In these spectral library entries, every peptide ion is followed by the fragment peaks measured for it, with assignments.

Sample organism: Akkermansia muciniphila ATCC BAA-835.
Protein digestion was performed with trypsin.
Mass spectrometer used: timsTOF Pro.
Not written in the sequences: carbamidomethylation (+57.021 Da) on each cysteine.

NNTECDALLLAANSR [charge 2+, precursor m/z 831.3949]
    mz:1661.791, y:100, annotation:parent
    mz:1643.764, y:51
    mz:518.268, y:51, annotation:y5
    mz:631.351, y:43, annotation:y6
    mz:744.436, y:38, annotation:y7
    mz:447.229, y:33, annotation:y4
    mz:857.515, y:21, annotation:y8
    mz:928.548, y:15, annotation:y9
    mz:901.330, y:14, annotation:b8-NH3
    mz:376.197, y:13, annotation:y3
    mz:1626.758, y:12
    mz:1415.687, y:12, annotation:y13-H2O
    mz:734.239, y:11, annotation:b6
    mz:602.209, y:11
    mz:441.174, y:11, annotation:b4-H2O
    mz:1662.708, y:11
    mz:459.184, y:11, annotation:b4
    mz:918.362, y:10, annotation:b8
    mz:330.140, y:9, annotation:b3
    mz:805.276, y:9, annotation:b7
    mz:731.246, y:9
    mz:1031.448, y:8, annotation:b9
    mz:787.249, y:8
    mz:1013.407, y:7
    mz:1203.621, y:7, annotation:y11
    mz:1663.876, y:7
    mz:666.827, y:6, annotation:y12^2+
    mz:834.428, y:5
    mz:759.431, y:5
    mz:997.402, y:5
    mz:442.155, y:5, annotation:b4-NH3
    mz:813.376, y:5
    mz:770.232, y:5
    mz:505.154, y:4
    mz:717.359, y:4, annotation:y13^2+
    mz:424.148, y:4
    mz:1043.591, y:4, annotation:y10
    mz:1663.612, y:4
    mz:833.686, y:4
    mz:444.167, y:4
    mz:902.362, y:4
    mz:229.097, y:4, annotation:b2
    mz:1547.746, y:3, annotation:y14
    mz:1058.581, y:3
    mz:1622.616, y:3
    mz:461.190, y:3
    mz:524.278, y:3
    mz:790.258, y:3
    mz:890.369, y:3, annotation:a8
    mz:833.384, y:3
    mz:1059.568, y:3
    mz:607.196, y:3
    mz:781.336, y:3
    mz:662.273, y:3
    mz:703.267, y:3
    mz:723.858, y:3
    mz:753.840, y:3
    mz:538.262, y:3
    mz:805.322, y:3
    mz:754.191, y:2
    mz:619.211, y:2, annotation:b5
    mz:784.317, y:2
    mz:645.372, y:2
    mz:312.127, y:2, annotation:b3-H2O
    mz:801.362, y:2
    mz:731.268, y:2
    mz:417.203, y:2
    mz:511.172, y:2
    mz:559.186, y:2
    mz:195.038, y:2
    mz:673.319, y:2
    mz:340.083, y:2
    mz:324.117, y:2
    mz:755.412, y:2
    mz:292.130, y:2
    mz:822.925, y:2
    mz:476.212, y:2
    mz:639.314, y:2
    mz:716.236, y:2, annotation:b6-H2O
    mz:373.197, y:2
    mz:602.312, y:2, annotation:y11^2+
    mz:631.200, y:2
    mz:742.257, y:2
    mz:441.159, y:2
    mz:757.391, y:2
    mz:1144.511, y:2, annotation:b10
    mz:401.174, y:2
    mz:857.703, y:2
    mz:313.117, y:2, annotation:b3-NH3
    mz:672.258, y:2
    mz:620.199, y:2
    mz:781.409, y:2
    mz:530.238, y:2
    mz:596.793, y:2
    mz:719.512, y:2
    mz:790.366, y:2
    mz:363.129, y:2
    mz:633.342, y:2
    mz:472.213, y:2
    mz:495.259, y:2
ID confidence: 99%

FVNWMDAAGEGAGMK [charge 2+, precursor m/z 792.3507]
    mz:1583.688, y:100, annotation:parent
    mz:649.296, y:39, annotation:y7
    mz:906.391, y:39, annotation:y10
    mz:1337.558, y:31, annotation:y13
    mz:547.262, y:21, annotation:b4
    mz:361.185, y:21, annotation:b3
    mz:720.331, y:20, annotation:y8
    mz:1037.435, y:17, annotation:y11
    mz:1566.670, y:16
    mz:1583.813, y:15
    mz:678.305, y:15, annotation:b5
    mz:1583.783, y:15
    mz:463.229, y:12, annotation:y5
    mz:669.285, y:12, annotation:y13^2+
    mz:247.145, y:11, annotation:b2
    mz:519.271, y:10, annotation:a4
    mz:1039.432, y:9
    mz:1358.794, y:8
    mz:547.244, y:8
    mz:683.821, y:7
    mz:864.368, y:7, annotation:b7
    mz:1583.609, y:6
    mz:1038.451, y:6
    mz:1224.523, y:6
    mz:661.277, y:5, annotation:b5-NH3
    mz:432.163, y:5
    mz:784.321, y:5
    mz:774.343, y:5, annotation:y9-NH3
    mz:1114.446, y:4
    mz:718.833, y:4
    mz:664.257, y:4
    mz:689.266, y:4
    mz:644.794, y:4
    mz:1206.499, y:4, annotation:y12-NH3
    mz:528.212, y:4
    mz:519.256, y:4
    mz:660.771, y:4, annotation:y13-NH3^2+
    mz:335.173, y:4, annotation:y3
    mz:592.276, y:4, annotation:y6
    mz:1009.497, y:4
    mz:935.405, y:4, annotation:b8
    mz:347.209, y:3
    mz:776.300, y:3, annotation:b6-NH3
    mz:719.325, y:3
    mz:567.270, y:3
    mz:416.126, y:3
    mz:646.263, y:3
    mz:518.214, y:3
    mz:419.209, y:3
    mz:999.448, y:3
    mz:733.360, y:3
    mz:273.137, y:3
    mz:318.151, y:3, annotation:y3-NH3
    mz:604.303, y:3
    mz:919.436, y:3
    mz:503.258, y:3
    mz:530.175, y:3
    mz:963.534, y:3
    mz:278.112, y:3
    mz:794.869, y:3
    mz:769.846, y:3
    mz:744.857, y:3
    mz:671.831, y:3
    mz:701.020, y:3
    mz:701.267, y:3
    mz:705.307, y:3
    mz:1122.505, y:3
    mz:607.223, y:3
    mz:883.094, y:3
    mz:962.526, y:3
    mz:279.137, y:3
    mz:414.239, y:3
    mz:256.146, y:3
    mz:420.168, y:3
    mz:493.223, y:3
    mz:624.730, y:3
    mz:612.259, y:3, annotation:y12^2+
    mz:676.376, y:3
    mz:906.442, y:3
    mz:706.804, y:3
    mz:907.690, y:3
    mz:601.816, y:2
    mz:805.448, y:2
    mz:1177.481, y:2
    mz:363.195, y:2
    mz:706.354, y:2
    mz:1101.490, y:2
    mz:743.290, y:2
    mz:758.284, y:2
    mz:847.348, y:2, annotation:b7-NH3
    mz:1153.536, y:2
    mz:428.183, y:2
    mz:433.206, y:2
    mz:414.126, y:2
    mz:518.231, y:2
    mz:651.292, y:2
    mz:415.141, y:2
    mz:449.233, y:2
    mz:663.711, y:2
    mz:746.343, y:2
ID confidence: 99%